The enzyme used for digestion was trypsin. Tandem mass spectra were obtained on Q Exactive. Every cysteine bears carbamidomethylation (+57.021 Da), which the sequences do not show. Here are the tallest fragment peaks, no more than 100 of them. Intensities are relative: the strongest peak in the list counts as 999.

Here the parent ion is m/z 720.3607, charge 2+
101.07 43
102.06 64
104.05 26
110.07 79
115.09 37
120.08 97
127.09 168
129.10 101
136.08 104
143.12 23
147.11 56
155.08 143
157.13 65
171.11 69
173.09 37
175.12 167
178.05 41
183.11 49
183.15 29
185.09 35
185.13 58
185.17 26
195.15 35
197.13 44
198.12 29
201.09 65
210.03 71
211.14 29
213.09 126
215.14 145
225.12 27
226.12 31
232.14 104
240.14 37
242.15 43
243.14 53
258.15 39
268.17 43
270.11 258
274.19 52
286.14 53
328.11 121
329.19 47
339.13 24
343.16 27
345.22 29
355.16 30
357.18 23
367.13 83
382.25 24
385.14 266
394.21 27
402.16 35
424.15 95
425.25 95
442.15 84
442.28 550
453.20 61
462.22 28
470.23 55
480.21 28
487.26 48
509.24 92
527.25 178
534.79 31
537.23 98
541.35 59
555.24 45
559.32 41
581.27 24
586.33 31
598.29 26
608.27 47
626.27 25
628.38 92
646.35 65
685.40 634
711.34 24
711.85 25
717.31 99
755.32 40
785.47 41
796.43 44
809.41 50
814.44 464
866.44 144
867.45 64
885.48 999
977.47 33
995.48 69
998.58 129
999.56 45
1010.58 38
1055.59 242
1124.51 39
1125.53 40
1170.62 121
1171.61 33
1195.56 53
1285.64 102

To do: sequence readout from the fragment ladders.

The precursor m/z of 720.3607 at charge 2+ translates to a neutral mass of 1438.707 Da.

y series from the C-terminal end, starting value H2O + H+ (19.018):
y1 175.12: +156.10 = R
y2 232.14: +57.02 = G
y3 345.22: +113.08 = L/I
y4 442.28: +97.06 = P
y5 541.35: +99.07 = V
y6 628.38: +87.03 = S
y7 685.40: +57.02 = G
y8 814.44: +129.04 = E
y9 885.48: +71.04 = A
y11 1055.59: +170.11 = a gap (could be A + V, or G + L/I, in either order)
y12 1170.62: +115.03 = D
y13 1285.64: +115.02 = D
Step from the final y ion to the whole peptide (MH+): 154.07 = a gap (could be G + P, in either order)

In the b series, reading runs from the N-terminus and begins at a proton (1.007):
b2 155.08: +154.07 = a gap (could be G + P, in either order)
b3 270.11: +115.03 = D
b4 385.14: +115.03 = D
b5 442.15: +57.01 = G
b6 555.24: +113.09 = L/I
b7 626.27: +71.03 = A
b8 755.32: +129.05 = E

Combined: <154.07>DDGLAEGSVPLGR. These steps give only the mass of each gap. L is written for L/I.

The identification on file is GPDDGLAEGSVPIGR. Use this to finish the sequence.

GP accounts for the 154.07 gap (calc. 154.074).
Peptide mass: 1438.705 Da (calculated).

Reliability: 99%
Labelled peaks: imm. E 102.06, a2 127.09, internal-GL-CO 143.12, b2 155.08, internal-LA-CO 157.13, internal-GL 171.11, internal-AE-CO 173.09, y1 175.12, internal-PI-CO 183.15, internal-PD-CO 185.09, internal-LA 185.13, internal-VP 197.13, internal-AE 201.09, internal-PI 211.14, internal-PD 213.09, y2 232.14, internal-GLA 242.15, internal-PIG 268.17, b3 270.11, internal-DGL 286.14, internal-PDD 328.11, y3 345.22, internal-DGLA 357.18, b4-H2O 367.13, b4 385.14, b5-H2O 424.15, y4-NH3 425.25, b5 442.15, y4 442.28, a6 527.25, b6-H2O 537.23, y5 541.35, b6 555.24, a7 598.29, b7-H2O 608.27, b7 626.27, y6 628.38, y7 685.40, p-NH3(2+) 711.85, b8 755.32, y8-H2O 796.43, y8 814.44, y9 885.48, y11 1055.59, y12 1170.62, y13 1285.64